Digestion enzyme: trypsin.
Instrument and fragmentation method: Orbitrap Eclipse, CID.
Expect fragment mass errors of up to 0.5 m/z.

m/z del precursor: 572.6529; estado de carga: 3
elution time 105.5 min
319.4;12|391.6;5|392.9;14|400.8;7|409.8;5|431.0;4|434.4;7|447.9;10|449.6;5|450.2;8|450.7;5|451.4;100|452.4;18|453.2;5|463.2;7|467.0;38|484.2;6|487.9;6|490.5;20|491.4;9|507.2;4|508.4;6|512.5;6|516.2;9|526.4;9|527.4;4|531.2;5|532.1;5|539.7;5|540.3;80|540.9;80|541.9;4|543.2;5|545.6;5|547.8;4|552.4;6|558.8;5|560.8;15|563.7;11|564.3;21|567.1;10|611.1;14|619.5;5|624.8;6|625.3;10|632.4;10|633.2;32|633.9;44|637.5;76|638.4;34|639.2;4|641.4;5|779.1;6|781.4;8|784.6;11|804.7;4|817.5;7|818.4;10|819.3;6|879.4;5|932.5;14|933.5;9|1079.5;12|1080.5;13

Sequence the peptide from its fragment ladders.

The 3+ precursor ion, m/z 572.6529, has neutral mass 1714.937 Da.

The y ladder begins at 19.018 (water plus a proton) and is read from the C-terminus:
y1 451.4: +432.4 = K(+304.21)
y2 637.5: +186.1 = W
y3 784.6: +147.1 = F
From the last y ion up to MH+: 931.3 = an unresolved gap

b-ion series, N-terminus onward, starting at 1.007 (a proton):
b? 632.4: +631.4 = an unresolved gap
b? 818.4: +186.0 = W
b? 932.5: +114.1 = N
b? 1079.5: +147.0 = F
What remains between the final b ion and the whole peptide (MH+, less water)? 618.4 = perhaps K(+304.21) + W (order unknown)

Putting the steps together: <631.4>WNFWK(tmtpro). This is not a full sequence.

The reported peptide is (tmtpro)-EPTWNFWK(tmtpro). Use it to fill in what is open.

The gap of 631.4 is (tmtpro)-EPT, calculated 631.350.
Total: 1714.933 Da calculated, 1714.937 Da from the precursor.

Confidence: confident
Annotation:
y2^2	319.4
y3^2	392.9
b4-H2O^2	400.8
b4^2	409.8
y4^2	450.2
y1	451.4
y1 13C	452.4
b5^2	467.0
b6^2	540.3
b3	632.4
b7^2	633.2
y2	637.5
y2 13C	638.4
y3	784.6
b4	818.4
b4 13C	819.3
b5	932.5
b5 13C	933.5
b6	1079.5